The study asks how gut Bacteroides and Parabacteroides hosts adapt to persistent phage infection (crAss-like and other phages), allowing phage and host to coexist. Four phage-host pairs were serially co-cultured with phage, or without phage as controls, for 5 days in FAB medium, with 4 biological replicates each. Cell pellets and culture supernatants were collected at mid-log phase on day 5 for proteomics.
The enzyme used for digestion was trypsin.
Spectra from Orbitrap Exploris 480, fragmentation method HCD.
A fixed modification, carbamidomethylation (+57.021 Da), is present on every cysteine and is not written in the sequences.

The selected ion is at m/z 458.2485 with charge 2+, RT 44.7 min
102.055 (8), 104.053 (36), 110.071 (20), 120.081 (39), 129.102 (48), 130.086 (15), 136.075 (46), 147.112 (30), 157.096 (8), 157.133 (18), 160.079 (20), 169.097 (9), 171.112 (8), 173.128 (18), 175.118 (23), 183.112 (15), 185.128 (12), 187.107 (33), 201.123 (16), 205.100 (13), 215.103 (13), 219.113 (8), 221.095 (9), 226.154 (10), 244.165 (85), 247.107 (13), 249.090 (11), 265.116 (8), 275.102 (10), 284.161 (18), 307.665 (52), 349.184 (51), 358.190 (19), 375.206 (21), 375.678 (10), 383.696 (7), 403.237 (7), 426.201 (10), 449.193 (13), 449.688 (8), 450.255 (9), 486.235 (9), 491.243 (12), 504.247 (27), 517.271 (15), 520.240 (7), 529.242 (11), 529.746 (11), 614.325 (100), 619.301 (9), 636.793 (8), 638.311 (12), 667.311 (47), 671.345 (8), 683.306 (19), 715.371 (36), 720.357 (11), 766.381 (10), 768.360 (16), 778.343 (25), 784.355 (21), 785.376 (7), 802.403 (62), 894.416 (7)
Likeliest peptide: ISTPNIDR, 50%; alternatively LSTPNIDR, 50%
Peak labels (top candidate): a2 173.128, y1 175.118, b2-H2O 183.112, b2 201.123, b3-H2O 284.161, y5++ 307.665, y6-H2O++ 349.184, y6++ 358.190, y4 517.271, y5 614.325, y6 715.371, y7-NH3 785.376, y7 802.403
Likely co-fragmented peptide: M(ox)TYEMPK [z=2] - y1 147.112, y2 244.165, b2 249.090, y3 375.206, y4 504.247, y5 667.311, y6 768.360